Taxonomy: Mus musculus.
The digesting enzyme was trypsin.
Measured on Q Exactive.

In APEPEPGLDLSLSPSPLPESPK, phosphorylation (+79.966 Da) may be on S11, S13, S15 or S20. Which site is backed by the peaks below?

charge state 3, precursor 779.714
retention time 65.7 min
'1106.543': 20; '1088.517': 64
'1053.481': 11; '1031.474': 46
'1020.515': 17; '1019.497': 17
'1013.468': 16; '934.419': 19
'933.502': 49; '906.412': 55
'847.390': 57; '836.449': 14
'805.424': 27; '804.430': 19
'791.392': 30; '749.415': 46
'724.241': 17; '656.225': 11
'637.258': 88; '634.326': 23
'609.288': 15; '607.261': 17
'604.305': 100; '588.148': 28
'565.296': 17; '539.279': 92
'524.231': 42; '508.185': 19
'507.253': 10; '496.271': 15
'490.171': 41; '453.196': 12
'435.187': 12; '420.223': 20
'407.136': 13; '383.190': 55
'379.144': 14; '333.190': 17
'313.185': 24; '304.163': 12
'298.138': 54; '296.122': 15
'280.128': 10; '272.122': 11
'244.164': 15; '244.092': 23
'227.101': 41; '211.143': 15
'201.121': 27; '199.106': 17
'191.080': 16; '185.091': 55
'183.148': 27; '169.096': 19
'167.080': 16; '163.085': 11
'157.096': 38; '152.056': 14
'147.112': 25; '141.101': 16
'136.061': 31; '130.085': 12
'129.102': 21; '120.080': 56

S20 fits y5 at 637.258 and y7 at 847.390; the alternative, S15, fails to. Localization to S20 is in line with y5 at 637.258, y7 at 847.390 and y9 at 1031.474; localization to S13 is not. y5 at 637.258, y7 at 847.390 and y9 at 1031.474 will fit S20 but will not fit S11. It is on S20, making the peptide APEPEPGLDLSLSPSPLPES[Phospho]PK.

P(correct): 99%
Ions assigned: y1-H2O = 129.102, y1-NH3 = 130.085, a2 = 141.101, y1 = 147.112, y3-H3PO4²⁺ = 157.096, int(SP-H2O) = 167.080, b2 = 169.096, int(PL-CO) = 183.148, int(SP) = 185.091, int(PE-CO) = 199.106, int(LS) = 201.121, int(PL) = 211.143, int(PE) = 227.101, y2 = 244.164, int(SPS) = 272.122, b3-H2O = 280.128, b3 = 298.138, y3-H3PO4 = 313.185, int(PGLD) = 383.190, int(PEPE) = 453.196, int(PGLDL) = 496.271, b5 = 524.231, y5-H3PO4 = 539.279, int(PEPGLD) = 609.288, y5 = 637.258, y7-H3PO4 = 749.415, b8 = 791.392, y8-H3PO4 = 836.449, y7 = 847.390, b9 = 906.412, y9-H3PO4 = 933.502, y8 = 934.419, y9-H2O = 1013.468, b10 = 1019.497, y9 = 1031.474, b11-H2O = 1088.517